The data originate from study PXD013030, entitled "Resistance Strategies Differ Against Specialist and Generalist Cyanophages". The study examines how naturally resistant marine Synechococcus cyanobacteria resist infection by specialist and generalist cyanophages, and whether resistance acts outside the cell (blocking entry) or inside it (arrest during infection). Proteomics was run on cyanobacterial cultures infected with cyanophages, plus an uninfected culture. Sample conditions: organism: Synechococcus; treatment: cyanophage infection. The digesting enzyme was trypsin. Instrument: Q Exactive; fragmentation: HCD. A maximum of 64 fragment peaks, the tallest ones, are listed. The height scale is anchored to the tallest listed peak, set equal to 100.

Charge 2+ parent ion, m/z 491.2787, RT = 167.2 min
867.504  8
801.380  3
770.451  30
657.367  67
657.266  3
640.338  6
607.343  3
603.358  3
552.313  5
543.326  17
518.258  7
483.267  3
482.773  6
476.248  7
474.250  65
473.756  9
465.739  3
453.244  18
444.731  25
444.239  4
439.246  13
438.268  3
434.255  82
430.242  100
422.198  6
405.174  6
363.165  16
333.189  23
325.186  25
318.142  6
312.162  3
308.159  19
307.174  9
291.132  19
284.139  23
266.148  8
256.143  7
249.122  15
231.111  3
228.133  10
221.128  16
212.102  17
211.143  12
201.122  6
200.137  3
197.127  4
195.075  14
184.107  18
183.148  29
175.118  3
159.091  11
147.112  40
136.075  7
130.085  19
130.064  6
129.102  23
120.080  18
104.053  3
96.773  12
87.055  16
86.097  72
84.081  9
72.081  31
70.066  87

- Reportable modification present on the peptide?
  Modifications to report: none.

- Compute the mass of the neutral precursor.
  It comes to 980.543 Da, via (m/z − 1.00728) × 2.

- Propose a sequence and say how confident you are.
  NPLNLPWK, probability 99%

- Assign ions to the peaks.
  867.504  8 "y7"
801.380  3 "none"
770.451  30 "y6"
657.367  67 "y5"
657.266  3 "none"
640.338  6 "y5-NH3"
607.343  3 "none"
603.358  3 "none"
552.313  5 "b5"
543.326  17 "y4"
518.258  7 "none"
483.267  3 "none"
482.773  6 "none"
476.248  7 "none"
474.250  65 "none"
473.756  9 "none"
465.739  3 "none"
453.244  18 "none"
444.731  25 "none"
444.239  4 "none"
439.246  13 "none"
438.268  3 "int. PLNL"
434.255  82 "y7²⁺"
430.242  100 "y3"
422.198  6 "b4-NH3"
405.174  6 "none"
363.165  16 "none"
333.189  23 "y2"
325.186  25 "b3"
318.142  6 "none"
312.162  3 "none"
308.159  19 "b3-NH3"
307.174  9 "b3-H2O"
291.132  19 "none"
284.139  23 "int. PW"
266.148  8 "none"
256.143  7 "int. PW-CO"
249.122  15 "none"
231.111  3 "none"
228.133  10 "int. LN"
221.128  16 "none"
212.102  17 "b2"
211.143  12 "int. PL"
201.122  6 "none"
200.137  3 "int. LN-CO"
197.127  4 "none"
195.075  14 "b2-NH3"
184.107  18 "a2"
183.148  29 "int. PL-CO"
175.118  3 "none"
159.091  11 "imm W"
147.112  40 "y1"
136.075  7 "none"
130.085  19 "y1-NH3"
130.064  6 "none"
129.102  23 "y1-H2O"
120.080  18 "none"
104.053  3 "none"
96.773  12 "none"
87.055  16 "a1"
86.097  72 "imm L/I"
84.081  9 "imm K-NH3"
72.081  31 "none"
70.066  87 "imm P"

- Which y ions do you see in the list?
  y1, y2, y3, y4, y5, y6 and y7.

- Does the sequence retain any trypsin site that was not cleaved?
  It has none.

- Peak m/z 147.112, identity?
  m/z 147.112 is identified as y1, representing the last residue (K), charge 1+.